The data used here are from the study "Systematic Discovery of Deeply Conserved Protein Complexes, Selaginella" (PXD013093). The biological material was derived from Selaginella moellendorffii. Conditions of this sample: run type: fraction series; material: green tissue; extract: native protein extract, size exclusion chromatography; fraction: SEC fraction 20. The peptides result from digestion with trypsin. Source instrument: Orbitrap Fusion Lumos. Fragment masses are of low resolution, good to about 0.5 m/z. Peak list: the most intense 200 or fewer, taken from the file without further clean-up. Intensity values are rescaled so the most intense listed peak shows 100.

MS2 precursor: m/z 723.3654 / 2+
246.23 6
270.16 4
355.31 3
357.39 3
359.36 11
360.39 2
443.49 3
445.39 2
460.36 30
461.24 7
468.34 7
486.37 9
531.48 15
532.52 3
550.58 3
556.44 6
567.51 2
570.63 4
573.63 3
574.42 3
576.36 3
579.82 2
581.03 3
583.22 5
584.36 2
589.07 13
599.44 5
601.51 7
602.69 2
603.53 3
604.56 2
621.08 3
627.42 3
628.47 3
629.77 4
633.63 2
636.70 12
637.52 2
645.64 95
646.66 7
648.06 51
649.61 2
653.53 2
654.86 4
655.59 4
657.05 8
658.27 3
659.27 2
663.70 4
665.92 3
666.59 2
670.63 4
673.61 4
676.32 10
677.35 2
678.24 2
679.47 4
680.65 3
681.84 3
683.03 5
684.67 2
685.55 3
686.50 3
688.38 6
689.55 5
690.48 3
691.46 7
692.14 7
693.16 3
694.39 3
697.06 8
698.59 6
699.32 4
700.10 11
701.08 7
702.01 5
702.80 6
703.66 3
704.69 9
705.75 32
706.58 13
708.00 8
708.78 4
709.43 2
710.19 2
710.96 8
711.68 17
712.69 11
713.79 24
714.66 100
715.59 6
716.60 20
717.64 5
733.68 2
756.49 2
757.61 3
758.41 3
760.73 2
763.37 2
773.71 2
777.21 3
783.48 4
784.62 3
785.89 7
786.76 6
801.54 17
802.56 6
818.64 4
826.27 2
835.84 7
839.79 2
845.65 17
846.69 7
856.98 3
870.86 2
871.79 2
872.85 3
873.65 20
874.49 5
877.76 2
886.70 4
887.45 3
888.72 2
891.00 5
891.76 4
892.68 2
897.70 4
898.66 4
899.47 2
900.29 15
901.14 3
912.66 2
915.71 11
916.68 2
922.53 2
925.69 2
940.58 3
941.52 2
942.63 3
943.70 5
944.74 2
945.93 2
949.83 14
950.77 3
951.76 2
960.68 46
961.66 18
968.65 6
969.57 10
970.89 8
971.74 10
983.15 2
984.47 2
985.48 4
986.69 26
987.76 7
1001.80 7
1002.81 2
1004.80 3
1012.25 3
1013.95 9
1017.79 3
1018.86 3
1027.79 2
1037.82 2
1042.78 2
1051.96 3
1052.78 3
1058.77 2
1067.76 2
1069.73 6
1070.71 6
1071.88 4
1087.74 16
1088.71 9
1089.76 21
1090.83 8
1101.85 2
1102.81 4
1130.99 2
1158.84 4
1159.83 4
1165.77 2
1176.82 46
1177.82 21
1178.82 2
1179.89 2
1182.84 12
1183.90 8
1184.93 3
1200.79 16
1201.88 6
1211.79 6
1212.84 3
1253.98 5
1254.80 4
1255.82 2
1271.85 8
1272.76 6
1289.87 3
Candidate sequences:
1) GVISEDEANATLAR (confidence 0.99)
PTMs: none
Elemental formula: C59H100N18O24
Theoretical neutral mass: 1444.7158 Da
Error: +0.3 ppm
Explained intensity: 47%
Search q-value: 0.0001
Marked peaks: 714.66 = p-H2O 2+, 645.64 = y6 or y12 2+, 960.68 = y9, 1176.82 = y11, 460.36 = y4, 986.69 = b10, 1089.76 = y10, 1177.82 = y11 M+1, 716.60 = y7, 961.66 = y9 M+1, 801.54 = b8, 845.65 = y8, 1087.74 = b11, 1200.79 = b12, 531.48 = y5, 589.07 = y11 2+, 1182.84 = b12-H2O, 915.71 = b9, 359.36 = y3, 969.57 = b10-NH3, 486.37 = b5, 1088.71 = b11 M+1, 1271.85 = b13, 1183.90 = b12-H2O M+1, 1090.83 = y10 M+1, 601.51 = b6, 987.76 = b10 M+1, 461.24 = y4 M+1, 846.69 = y8 M+1, 1201.88 = b12 M+1, 698.59 = y7-H2O, 802.56 = b8 M+1, 968.65 = b10-H2O, 717.64 = y7 M+1, 532.52 = y5 M+1, 357.39 = b4, 1289.87 = y12, 942.63 = y9-H2O, 602.69 = b6 M+1, 360.39 = y3 M+1, 916.68 = b9 M+1